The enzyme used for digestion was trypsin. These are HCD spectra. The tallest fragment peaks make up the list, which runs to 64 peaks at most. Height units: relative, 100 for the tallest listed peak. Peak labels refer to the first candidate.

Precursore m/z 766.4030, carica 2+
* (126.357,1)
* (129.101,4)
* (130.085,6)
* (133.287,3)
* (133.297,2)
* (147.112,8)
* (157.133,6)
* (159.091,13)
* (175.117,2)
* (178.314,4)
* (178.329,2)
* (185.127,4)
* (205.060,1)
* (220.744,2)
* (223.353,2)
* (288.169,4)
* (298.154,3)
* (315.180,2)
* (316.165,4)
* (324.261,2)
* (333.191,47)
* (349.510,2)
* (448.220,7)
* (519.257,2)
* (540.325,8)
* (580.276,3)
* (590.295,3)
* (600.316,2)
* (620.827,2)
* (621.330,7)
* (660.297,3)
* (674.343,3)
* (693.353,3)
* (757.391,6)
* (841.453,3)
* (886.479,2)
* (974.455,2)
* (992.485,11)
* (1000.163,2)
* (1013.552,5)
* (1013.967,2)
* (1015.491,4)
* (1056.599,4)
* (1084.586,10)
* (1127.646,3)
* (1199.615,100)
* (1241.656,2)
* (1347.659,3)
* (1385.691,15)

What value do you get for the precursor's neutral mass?
In daltons, 1530.791, from (m/z − 1.00728) × 2.

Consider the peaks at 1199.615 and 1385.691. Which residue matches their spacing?
The step is 186.076; tryptophan (W) has residue mass 186.079 and matches it.

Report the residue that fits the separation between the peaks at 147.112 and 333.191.
The gap comes to 186.079. The residue that fits is tryptophan (W), residue mass 186.079.

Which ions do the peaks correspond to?
* 147.112 = y1 +K
* 333.191 = y2 +W
* 448.220 = y3 +D
* 519.257 = y4 +A
* 590.295 = y5 +A
* 992.485 = y9
* 1347.659 = y12 +AQR
* 674.343 = y12 2+
* 185.127 = b2 +AI
* 540.325 = b5 +AQR
* 841.453 = b8 +PGF
* 1013.552 = b10 +TA
* 1084.586 = b11 +A
* 1199.615 = b12 +D
* 600.316 = b12 2+
* 1385.691 = b13 +W
* 693.353 = b13 2+
* 129.101 = y1-H2O
* 130.085 = y1-NH3
* 315.180 = y2-H2O
* 316.165 = y2-NH3
* 974.455 = y9-H2O
* 157.133 = a2
* 1056.599 = a11
* 757.391 = prec-H2O 2+
* 159.091 = immonium W

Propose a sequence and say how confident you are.
AIAQRPGFTAADWK
ID confidence: 0.90
Alternatives: ALAQRPGFTAADWK (0.05)
I/L variants: identical fragment masses.

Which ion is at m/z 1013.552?
m/z 1013.552 corresponds to b10, i.e. the first 10 residues (AIAQRPGFTA), charge 1+.